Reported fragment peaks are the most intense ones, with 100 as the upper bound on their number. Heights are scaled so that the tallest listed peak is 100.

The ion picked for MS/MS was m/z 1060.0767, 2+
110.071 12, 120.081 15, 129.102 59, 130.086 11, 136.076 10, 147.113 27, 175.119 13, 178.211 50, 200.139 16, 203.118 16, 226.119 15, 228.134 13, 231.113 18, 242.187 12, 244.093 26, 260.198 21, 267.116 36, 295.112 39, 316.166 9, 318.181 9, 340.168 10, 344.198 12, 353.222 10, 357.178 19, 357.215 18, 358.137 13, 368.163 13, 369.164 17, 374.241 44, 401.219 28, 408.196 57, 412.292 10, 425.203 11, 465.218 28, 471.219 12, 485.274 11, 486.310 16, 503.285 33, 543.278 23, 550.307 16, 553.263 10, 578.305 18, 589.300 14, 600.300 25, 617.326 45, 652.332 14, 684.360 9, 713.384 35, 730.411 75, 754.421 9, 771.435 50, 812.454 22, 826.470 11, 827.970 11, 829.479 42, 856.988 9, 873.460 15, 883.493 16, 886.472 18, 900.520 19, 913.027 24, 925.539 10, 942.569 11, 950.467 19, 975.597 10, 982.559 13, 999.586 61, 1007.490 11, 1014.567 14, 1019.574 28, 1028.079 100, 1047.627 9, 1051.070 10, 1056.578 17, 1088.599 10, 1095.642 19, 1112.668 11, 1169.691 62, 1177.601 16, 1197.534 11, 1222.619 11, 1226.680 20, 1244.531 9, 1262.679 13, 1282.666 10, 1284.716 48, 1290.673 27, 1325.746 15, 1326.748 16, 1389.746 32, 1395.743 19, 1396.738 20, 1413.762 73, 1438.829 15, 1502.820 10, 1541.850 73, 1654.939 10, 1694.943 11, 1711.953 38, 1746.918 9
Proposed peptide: M[Oxidation]FLGLKEDGLGLVLNENLK
Assignment confidence: 0.99
Other candidates: -
Modifications: oxidation on M1
Elemental formula: C95H159N23O29S
Calculated monoisotopic mass: 2118.1395 Da
Error: -0.3 ppm
Explained intensity: 80%
Order not shown by the fragments: M1-F2
Assignments:
120.081 imm F
129.102 y1-H2O+
130.086 y1-NH3+
147.113 y1+
200.139 internal LN-CO
228.134 internal LN
231.113 b2-CH4SO+
242.187 y2-H2O+
244.093 internal NE
260.198 y2+
267.116 a2+
295.112 b2+
318.181 internal FLG
344.198 b3-CH4SO+
357.178 internal LNE
357.215 y3-NH3+
358.137 internal NEN
374.241 y3+
401.219 b4-CH4SO+
408.196 b3+
412.292 internal LGLK
465.218 b4+
471.219 internal LNEN
485.274 y4-H2O+
503.285 y4+
550.307 a5+
578.305 b5+
589.300 b11++
600.300 y5-NH3+
617.326 y5+
713.384 y6-NH3+
730.411 y6+
771.435 y14++
812.454 y7-NH3+
827.970 y15++
829.479 y7+
873.460 b16++
886.472 b8-CH4SO+
913.027 y17++
925.539 y8-NH3+
942.569 y8+
950.467 b8+
982.559 y9-NH3+
999.586 y9+
1007.490 b9+
1028.079 p-CH4SO++
1051.070 p-H2O++
1056.578 b10-CH4SO+
1095.642 y10-NH3+
1112.668 y10+
1169.691 y11+
1177.601 b11+
1226.680 b12-CH4SO+
1262.679 a12+
1284.716 y12+
1290.673 b12+
1325.746 b13-CH4SO+
1326.748 b13-CH4SO+ isotope
1389.746 b13+
1395.743 y13-H2O+
1396.738 y13-NH3+
1413.762 y13+
1438.829 b14-CH4SO+
1502.820 b14+
1541.850 y14+
1654.939 y15+
1694.943 y16-NH3+
1711.953 y16+

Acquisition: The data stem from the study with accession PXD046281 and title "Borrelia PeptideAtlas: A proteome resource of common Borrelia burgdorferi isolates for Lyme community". organism=Borreliella burgdorferi. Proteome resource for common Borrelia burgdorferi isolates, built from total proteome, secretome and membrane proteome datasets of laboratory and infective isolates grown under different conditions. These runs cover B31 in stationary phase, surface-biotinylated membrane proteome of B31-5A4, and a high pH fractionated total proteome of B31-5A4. Recorded for this sample: run type: fraction series; strain: B31-5A4; extract: total proteome, high pH reversed-phase fractionation; fraction: fraction 9.